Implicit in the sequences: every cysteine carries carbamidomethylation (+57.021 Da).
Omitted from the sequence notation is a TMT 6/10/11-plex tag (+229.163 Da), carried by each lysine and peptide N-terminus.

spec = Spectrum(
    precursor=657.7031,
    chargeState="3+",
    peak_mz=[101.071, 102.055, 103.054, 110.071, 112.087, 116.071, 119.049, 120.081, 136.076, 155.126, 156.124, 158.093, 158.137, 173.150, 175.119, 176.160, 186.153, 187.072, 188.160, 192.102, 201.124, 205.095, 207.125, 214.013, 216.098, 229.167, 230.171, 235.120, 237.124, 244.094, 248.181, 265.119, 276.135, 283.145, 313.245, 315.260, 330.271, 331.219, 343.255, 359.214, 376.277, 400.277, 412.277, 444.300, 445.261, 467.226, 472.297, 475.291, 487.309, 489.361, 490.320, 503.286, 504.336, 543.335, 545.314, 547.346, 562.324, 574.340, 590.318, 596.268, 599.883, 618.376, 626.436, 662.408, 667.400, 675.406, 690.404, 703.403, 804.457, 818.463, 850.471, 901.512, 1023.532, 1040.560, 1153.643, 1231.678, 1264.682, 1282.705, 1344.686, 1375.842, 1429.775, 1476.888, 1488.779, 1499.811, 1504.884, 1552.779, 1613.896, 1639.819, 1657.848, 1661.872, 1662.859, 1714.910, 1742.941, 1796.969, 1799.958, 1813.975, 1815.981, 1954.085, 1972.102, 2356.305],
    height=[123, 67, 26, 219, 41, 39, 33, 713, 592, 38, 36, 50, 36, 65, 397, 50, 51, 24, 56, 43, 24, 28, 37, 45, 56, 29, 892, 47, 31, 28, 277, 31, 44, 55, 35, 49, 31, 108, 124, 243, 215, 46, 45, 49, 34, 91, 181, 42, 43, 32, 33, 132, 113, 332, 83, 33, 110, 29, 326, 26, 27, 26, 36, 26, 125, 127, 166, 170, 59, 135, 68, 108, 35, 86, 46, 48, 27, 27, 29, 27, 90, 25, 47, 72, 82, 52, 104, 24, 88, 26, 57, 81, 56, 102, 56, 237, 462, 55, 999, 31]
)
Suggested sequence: ELAFQISKEYER
Estimated confidence: secure
Modifications: only the fixed ones | Molecular formula: C84[13C]8H145N19[15N]2O26 | Theoretical neutral mass: 1970.0879 Da | Error: -0.2 ppm | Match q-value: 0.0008 | Order taken from the database: S7-K8, Y10-E11
Peak assignments: 175.119 [y1 +R], 467.226 [y3 +YE], 596.268 [y4 +E], 1040.560 [y6 +SK], 1153.643 [y7 +I], 1499.811 [y10 +AFQ], 359.214 [b1 +E], 472.297 [b2 +L], 543.335 [b3 +A], 690.404 [b4 +F], 818.463 [b5 +Q], 1375.842 [b8 +ISK], 1504.884 [b9 +E], 158.093 [y1-17], 1023.532 [y6-17], 1264.682 [y8-17], 331.219 [a1], 444.300 [a2], 662.408 [a4], 1476.888 [a9], 574.340 [internal SKE], 101.071 [imm(Q)], 102.055 [imm(E)], 112.087 [imm(R-17)], 120.081 [imm(F)], 136.076 [imm(Y)], 230.171 [intact tag]

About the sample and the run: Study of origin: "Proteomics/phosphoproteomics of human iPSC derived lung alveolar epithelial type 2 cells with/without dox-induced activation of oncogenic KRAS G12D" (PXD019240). The sample is from Homo sapiens. Proteins were cut into peptides with trypsin. Data acquired on Q Exactive HF-X. Charge deconvolution was applied to those fragments whose charge was readable.